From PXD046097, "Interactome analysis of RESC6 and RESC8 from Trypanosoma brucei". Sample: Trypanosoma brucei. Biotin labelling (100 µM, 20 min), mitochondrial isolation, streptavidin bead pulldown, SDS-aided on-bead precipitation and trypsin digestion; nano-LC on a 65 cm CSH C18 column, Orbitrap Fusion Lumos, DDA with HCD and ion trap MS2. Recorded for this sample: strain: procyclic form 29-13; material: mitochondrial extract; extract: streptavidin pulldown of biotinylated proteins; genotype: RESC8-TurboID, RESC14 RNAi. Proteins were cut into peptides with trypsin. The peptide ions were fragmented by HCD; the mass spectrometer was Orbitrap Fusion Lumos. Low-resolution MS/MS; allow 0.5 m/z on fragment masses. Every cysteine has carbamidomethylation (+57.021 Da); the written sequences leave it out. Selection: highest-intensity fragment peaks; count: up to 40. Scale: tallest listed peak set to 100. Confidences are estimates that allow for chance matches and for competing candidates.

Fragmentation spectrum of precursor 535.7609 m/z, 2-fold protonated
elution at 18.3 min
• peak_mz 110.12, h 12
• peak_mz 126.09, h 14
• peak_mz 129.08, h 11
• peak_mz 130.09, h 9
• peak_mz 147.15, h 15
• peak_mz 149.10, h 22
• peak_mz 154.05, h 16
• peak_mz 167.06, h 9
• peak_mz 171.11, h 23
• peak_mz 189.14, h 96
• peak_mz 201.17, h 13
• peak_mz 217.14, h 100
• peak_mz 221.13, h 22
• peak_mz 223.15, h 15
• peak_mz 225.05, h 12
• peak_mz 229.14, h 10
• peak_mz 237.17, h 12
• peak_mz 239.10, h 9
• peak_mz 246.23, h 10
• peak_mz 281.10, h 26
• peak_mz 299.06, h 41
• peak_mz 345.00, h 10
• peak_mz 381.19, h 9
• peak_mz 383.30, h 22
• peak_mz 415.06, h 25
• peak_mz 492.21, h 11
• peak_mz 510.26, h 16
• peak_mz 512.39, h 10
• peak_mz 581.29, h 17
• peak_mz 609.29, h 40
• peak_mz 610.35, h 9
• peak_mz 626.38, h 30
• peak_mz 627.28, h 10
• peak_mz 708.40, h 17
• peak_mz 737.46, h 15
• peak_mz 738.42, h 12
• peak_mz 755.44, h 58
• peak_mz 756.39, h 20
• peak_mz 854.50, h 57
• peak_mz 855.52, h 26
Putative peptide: SEVENEHVK [99%]
Mods: none; Formula: C44H71N13O18; Calculated monoisotopic mass: 1069.5040 Da; Share of listed intensity explained: 52%; Backbone bonds with an ion: 7 of 8; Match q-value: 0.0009; Measured neutral mass: 1069.507 Da; Order not fixed by the main ion series: S1-E2
Explained peaks:
  110.12 imm(H)
  129.08 y1-H2O
  147.15 y1
  189.14 a2
  217.14 b2
  246.23 y2
  383.30 y3
  512.39 y4
  626.38 y5
  627.28 y5 isotope
  755.44 y6
  756.39 y6 isotope
  854.50 y7
  855.52 y7 isotope